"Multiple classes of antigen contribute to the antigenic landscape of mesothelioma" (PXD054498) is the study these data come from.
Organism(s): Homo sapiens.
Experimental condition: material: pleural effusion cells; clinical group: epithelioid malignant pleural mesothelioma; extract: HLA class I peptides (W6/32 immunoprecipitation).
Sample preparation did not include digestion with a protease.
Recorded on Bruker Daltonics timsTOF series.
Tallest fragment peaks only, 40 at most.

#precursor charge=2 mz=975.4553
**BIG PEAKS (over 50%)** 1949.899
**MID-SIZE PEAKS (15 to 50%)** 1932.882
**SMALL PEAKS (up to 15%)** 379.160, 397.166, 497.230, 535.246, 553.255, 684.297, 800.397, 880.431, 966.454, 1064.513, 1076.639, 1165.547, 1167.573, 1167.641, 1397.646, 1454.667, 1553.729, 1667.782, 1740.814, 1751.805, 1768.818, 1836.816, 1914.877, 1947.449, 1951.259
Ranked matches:
1. LPNGDFRYTTTMGVNTY 99%
Intensity explained: 84%
Cleavages seen: 11 of 16
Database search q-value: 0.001
Protein match: Complement C1r subcomponent (C1R, P00736)
Position in protein: 382-398
Order not fixed by the main ion series: P2-D5, F6-R7, Y8-T9
What each peak is: 397.166 = y_3, 553.255 = y_5, 684.297 = y_6, 1836.816 = y_16, 497.230 = b_5, 800.397 = b_7, 1064.513 = b_9, 1165.547 = b_10, 1397.646 = b_12, 1454.667 = b_13, 1553.729 = b_14, 1667.782 = b_15, 1768.818 = b_16, 379.160 = y_3-H2O, 535.246 = y_5-H2O, 1751.805 = b_16-NH3, 1740.814 = a_16, 966.454 = prec-H2O(2+), 1949.899 = prec